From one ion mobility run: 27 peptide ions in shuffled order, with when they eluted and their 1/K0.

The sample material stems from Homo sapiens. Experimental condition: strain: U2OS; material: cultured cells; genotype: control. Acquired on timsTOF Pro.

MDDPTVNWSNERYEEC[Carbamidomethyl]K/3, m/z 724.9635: 15.8 min, 1/K0 0.881
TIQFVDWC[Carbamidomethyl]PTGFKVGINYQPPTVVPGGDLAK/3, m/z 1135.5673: 33.2 min, 1/K0 1.124
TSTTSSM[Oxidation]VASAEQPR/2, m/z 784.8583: 6.2 min, 1/K0 1.002
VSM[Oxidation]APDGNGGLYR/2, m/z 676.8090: 9.4 min, 1/K0 0.957
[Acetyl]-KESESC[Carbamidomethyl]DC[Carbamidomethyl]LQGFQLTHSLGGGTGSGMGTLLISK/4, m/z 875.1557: 27.5 min, 1/K0 1.105
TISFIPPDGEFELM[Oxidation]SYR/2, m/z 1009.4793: 29.0 min, 1/K0 1.175
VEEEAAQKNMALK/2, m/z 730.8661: 7.5 min, 1/K0 1.043
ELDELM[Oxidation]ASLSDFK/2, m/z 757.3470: 24.2 min, 1/K0 1.034
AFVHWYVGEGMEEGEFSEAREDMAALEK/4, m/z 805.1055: 28.0 min, 1/K0 1.030
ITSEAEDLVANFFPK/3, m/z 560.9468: 31.8 min, 1/K0 0.885
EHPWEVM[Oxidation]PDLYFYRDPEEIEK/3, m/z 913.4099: 25.2 min, 1/K0 1.007
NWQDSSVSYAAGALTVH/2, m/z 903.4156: 22.6 min, 1/K0 1.098
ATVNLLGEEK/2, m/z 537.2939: 14.4 min, 1/K0 0.875
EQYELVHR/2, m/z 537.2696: 8.1 min, 1/K0 0.866
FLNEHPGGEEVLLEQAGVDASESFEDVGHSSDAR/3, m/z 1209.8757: 27.6 min, 1/K0 1.148
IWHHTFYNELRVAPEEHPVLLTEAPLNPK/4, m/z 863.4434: 23.8 min, 1/K0 1.033
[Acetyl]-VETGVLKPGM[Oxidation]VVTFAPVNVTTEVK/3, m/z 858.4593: 30.0 min, 1/K0 1.007
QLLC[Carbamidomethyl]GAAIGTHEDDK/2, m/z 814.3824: 13.0 min, 1/K0 1.142
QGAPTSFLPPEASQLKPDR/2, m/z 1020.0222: 21.1 min, 1/K0 1.183
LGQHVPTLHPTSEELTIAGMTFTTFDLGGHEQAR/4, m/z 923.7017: 29.9 min, 1/K0 1.170
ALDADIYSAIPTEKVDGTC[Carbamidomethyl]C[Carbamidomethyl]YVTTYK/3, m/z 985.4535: 24.4 min, 1/K0 1.064
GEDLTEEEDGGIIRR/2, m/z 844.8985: 13.6 min, 1/K0 1.078
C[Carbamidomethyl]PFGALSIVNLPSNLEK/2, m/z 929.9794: 30.8 min, 1/K0 1.134
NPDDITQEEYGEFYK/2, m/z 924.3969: 20.2 min, 1/K0 1.119
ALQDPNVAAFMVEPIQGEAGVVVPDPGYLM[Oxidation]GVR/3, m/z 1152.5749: 35.4 min, 1/K0 1.104
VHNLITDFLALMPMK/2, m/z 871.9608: 40.0 min, 1/K0 1.111
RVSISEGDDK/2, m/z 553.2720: 0.0 min, 1/K0 0.867